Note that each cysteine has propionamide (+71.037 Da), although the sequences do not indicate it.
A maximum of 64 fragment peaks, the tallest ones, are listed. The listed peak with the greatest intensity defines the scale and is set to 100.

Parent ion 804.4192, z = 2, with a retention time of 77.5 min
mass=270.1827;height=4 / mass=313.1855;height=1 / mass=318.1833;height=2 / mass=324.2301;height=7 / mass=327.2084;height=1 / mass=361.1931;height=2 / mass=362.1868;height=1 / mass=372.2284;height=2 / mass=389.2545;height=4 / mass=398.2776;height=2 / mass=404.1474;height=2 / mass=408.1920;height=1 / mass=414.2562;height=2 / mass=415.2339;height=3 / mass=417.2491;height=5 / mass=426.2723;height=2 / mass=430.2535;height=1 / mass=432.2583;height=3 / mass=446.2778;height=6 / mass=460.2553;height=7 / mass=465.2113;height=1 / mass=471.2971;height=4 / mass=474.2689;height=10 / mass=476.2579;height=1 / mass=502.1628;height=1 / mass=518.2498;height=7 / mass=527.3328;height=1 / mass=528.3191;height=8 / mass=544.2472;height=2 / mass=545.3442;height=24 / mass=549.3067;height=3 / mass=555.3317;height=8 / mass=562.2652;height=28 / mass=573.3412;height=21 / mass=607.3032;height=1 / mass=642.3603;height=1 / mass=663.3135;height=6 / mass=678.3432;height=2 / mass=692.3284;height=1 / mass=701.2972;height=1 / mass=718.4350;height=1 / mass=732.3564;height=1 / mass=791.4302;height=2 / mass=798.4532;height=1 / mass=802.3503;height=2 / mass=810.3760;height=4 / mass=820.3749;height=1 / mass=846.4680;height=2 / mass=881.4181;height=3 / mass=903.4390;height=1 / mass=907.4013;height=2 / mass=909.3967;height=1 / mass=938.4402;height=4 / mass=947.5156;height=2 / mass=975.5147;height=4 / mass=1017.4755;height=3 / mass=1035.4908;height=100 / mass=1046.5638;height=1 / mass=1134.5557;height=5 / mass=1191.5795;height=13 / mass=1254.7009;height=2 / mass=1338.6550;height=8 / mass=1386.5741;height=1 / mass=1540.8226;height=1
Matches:
  GVLFGVPGAFTPGCSK	0.99
PTMs: only the fixed ones | Elemental formula: C74H114N18O20S | Error: +3.8 ppm | Matched intensity: 76% | Backbone bonds with an ion: 11 of 15 | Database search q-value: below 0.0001 | Species: Homo sapiens | Order taken from the database: G1-L3, C14-K16
Fragment annotation: y10 1035.4908; y5 562.2652; a6 545.3442; b6 573.3412; y12 1191.5795; b5 474.2689; b6-H2O 555.3317; y13 1338.6550; y10(2+) 518.2498; y6 663.3135; a5 446.2778; y11 1134.5557; b4 417.2491; y7 810.3760; a4 389.2545; y9 938.4402; b3 270.1827; y8 881.4181; y10-H2O 1017.4755; y5-H2O 544.2472; internal-LFG 318.1833; y4 465.2113; b9 798.4532; y3 408.1920; b11 1046.5638

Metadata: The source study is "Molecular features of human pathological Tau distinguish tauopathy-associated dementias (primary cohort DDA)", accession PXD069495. Organism: Homo sapiens. Sample conditions: material: cerebral cortex; clinical group: Alzheimer disease; extract: sarkosyl-insoluble fraction. Digestion: trypsin. Run on timsTOF Pro.